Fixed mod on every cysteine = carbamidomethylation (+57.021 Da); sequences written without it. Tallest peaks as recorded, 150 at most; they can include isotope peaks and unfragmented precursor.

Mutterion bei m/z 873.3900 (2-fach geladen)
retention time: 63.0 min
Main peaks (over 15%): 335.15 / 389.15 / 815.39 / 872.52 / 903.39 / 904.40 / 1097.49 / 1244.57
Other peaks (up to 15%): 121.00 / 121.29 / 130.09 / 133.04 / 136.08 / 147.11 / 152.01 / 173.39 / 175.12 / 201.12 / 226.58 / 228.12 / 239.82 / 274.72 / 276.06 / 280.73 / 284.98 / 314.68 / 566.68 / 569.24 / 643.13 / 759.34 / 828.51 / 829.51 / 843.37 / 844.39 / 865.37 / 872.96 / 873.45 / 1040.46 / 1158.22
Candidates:
  IDCLFGHPINEDCR (confident)
Modifications: only the fixed ones | Monoisotopic mass: 1744.7661 Da | Intensity explained: 61% | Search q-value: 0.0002 | Organism: Saccharomyces cerevisiae | Precursor neutral mass: 1744.765 Da | Order not shown by the fragments: I1-D2, P8-D12
Explained peaks: 133.04 (imm C(cam)) | 175.12 (y1) | 201.12 (a2) | 276.06 (internal-DC) | 335.15 (y2) | 389.15 (b3) | 759.34 (y12++) | 815.39 (a7) | 843.37 (b7) | 903.39 (y7) | 1040.46 (y8) | 1097.49 (y9) | 1244.57 (y10)

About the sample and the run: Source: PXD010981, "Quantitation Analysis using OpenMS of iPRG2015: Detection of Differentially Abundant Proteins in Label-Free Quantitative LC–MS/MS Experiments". In terms of species, the sample is from Saccharomyces cerevisiae. Experimental condition: strain: S288c (ATCC 204508); material: tryptic digest of whole cells with spiked-in protein digests; spike-in mixture: sample 1. Cleavage enzyme: trypsin. Fragment spectra were generated by HCD and measured on Q Exactive.